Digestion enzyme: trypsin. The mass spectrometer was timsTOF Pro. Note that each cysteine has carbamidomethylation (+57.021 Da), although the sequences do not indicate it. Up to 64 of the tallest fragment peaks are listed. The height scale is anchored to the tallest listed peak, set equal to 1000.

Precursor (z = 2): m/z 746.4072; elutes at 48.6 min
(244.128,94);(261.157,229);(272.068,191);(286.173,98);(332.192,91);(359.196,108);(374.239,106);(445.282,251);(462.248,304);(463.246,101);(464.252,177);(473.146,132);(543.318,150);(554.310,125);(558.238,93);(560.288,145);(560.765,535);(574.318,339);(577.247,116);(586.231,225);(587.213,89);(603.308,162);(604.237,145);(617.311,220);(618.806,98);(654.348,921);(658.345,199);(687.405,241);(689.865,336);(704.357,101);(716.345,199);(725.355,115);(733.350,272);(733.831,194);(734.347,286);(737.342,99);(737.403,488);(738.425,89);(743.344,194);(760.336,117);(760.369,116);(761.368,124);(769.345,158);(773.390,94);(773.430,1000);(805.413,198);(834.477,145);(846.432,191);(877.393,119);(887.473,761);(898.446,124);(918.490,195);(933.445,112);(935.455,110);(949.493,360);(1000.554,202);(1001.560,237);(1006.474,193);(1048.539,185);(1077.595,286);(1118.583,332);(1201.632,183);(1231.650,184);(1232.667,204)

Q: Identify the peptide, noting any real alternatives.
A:
  IATEKDFIEAINK - almost certain

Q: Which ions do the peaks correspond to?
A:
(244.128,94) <y2-NH3>;(261.157,229) <y2>;(272.068,191) <n/a>;(286.173,98) <b3>;(332.192,91) <n/a>;(359.196,108) <n/a>;(374.239,106) <y3>;(445.282,251) <y4>;(462.248,304) <n/a>;(463.246,101) <n/a>;(464.252,177) <n/a>;(473.146,132) <n/a>;(543.318,150) <b5>;(554.310,125) <n/a>;(558.238,93) <n/a>;(560.288,145) <n/a>;(560.765,535) <n/a>;(574.318,339) <y5>;(577.247,116) <n/a>;(586.231,225) <n/a>;(587.213,89) <n/a>;(603.308,162) <n/a>;(604.237,145) <n/a>;(617.311,220) <n/a>;(618.806,98) <n/a>;(654.348,921) <y11²⁺>;(658.345,199) <b6>;(687.405,241) <y6>;(689.865,336) <y12²⁺>;(704.357,101) <n/a>;(716.345,199) <n/a>;(725.355,115) <n/a>;(733.350,272) <n/a>;(733.831,194) <n/a>;(734.347,286) <n/a>;(737.342,99) <n/a>;(737.403,488) <parent-H2O²⁺>;(738.425,89) <n/a>;(743.344,194) <n/a>;(760.336,117) <n/a>;(760.369,116) <n/a>;(761.368,124) <n/a>;(769.345,158) <n/a>;(773.390,94) <n/a>;(773.430,1000) <n/a>;(805.413,198) <b7>;(834.477,145) <y7>;(846.432,191) <n/a>;(877.393,119) <n/a>;(887.473,761) <n/a>;(898.446,124) <n/a>;(918.490,195) <b8>;(933.445,112) <n/a>;(935.455,110) <n/a>;(949.493,360) <y8>;(1000.554,202) <n/a>;(1001.560,237) <n/a>;(1006.474,193) <n/a>;(1048.539,185) <n/a>;(1077.595,286) <y9>;(1118.583,332) <b10>;(1201.632,183) <n/a>;(1231.650,184) <b11>;(1232.667,204) <n/a>
Likely interfering peptide: SISTVCIPNYPDK (2+, m/z 747.37): y3 359.196, y6 733.350, y7 846.432, y8 1006.474